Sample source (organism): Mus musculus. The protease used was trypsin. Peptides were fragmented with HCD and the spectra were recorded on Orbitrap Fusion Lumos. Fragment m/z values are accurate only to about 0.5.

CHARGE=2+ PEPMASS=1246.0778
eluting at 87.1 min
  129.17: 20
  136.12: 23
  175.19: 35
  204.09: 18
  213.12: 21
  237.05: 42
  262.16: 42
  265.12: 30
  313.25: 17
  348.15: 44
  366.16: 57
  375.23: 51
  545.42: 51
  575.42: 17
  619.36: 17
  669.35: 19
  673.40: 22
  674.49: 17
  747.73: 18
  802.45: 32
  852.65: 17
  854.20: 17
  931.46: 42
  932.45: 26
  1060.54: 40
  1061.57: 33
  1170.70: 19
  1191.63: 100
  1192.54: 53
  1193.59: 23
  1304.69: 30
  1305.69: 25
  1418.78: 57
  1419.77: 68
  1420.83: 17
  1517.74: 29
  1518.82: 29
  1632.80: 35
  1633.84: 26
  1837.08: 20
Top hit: TYTMGTGFDVNIMEEEQGIISR (very high)
Modifications: none
Chemical formula: C106H167N27O38S2
Precursor error: +0.1 ppm
Order not fixed by the main ion series: T1-Y2, M4-T6, G7-F8, G18-I19
Labelled peaks: 1191.63 y10, 1418.78 y12, 366.16 b3, 1192.54 y10 isotope, 375.23 y3, 545.42 y5, 348.15 b3-H2O, 262.16 y2, 237.05 a2, 931.46 y8, 1060.54 y9, 1632.80 y14, 175.19 y1, 1061.57 y9 isotope, 802.45 y7, 1304.69 y11, 265.12 b2, 1518.82 y13 isotope, 1517.74 y13, 1633.84 y14 isotope, 932.45 y8 isotope, 1305.69 y11 isotope, 136.12 Y immonium, 673.40 y6, 1837.08 y16